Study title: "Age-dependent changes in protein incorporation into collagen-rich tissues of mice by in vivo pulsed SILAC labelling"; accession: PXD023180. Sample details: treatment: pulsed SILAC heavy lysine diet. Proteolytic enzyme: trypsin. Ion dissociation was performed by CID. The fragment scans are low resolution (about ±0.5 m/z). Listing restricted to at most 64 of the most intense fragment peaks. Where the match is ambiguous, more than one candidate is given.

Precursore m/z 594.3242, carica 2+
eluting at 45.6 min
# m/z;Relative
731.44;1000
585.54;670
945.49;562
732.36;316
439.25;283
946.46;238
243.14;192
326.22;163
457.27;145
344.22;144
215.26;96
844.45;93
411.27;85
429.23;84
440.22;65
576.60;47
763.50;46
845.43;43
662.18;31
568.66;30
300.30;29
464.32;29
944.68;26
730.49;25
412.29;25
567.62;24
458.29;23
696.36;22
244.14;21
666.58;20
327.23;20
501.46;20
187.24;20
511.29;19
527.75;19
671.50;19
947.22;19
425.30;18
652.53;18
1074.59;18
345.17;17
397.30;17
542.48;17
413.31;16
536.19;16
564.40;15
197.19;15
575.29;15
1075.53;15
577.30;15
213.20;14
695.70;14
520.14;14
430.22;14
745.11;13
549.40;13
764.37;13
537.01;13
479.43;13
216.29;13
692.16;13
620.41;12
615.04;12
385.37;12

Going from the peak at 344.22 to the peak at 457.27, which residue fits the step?
They sit 113.05 apart, and that matches leucine or isoleucine (L/I) (residue mass 113.08).

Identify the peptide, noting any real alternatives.
#1 IETIPNGYFK[+6.0201] [99%]

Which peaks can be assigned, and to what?
* 215.26 = a2
* 243.14 = b2
* 300.30 = y2
* 326.22 = b3-H2O
* 344.22 = b3
* 429.23 = a4
* 439.25 = b4-H2O
* 457.27 = b4
* 458.29 = b4 13C
* 464.32 = y8-H2O++
* 585.54 = precursor-H2O++
* 731.44 = y6
* 732.36 = y6 13C
* 844.45 = y7
* 845.43 = y7 13C
* 945.49 = y8
* 946.46 = y8 13C

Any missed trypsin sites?
None.

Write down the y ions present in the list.
y2, y6, y7 and y8.

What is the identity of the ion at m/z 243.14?
The identity of the m/z 243.14 peak is b2: the first 2 residues (IE), charge 1+.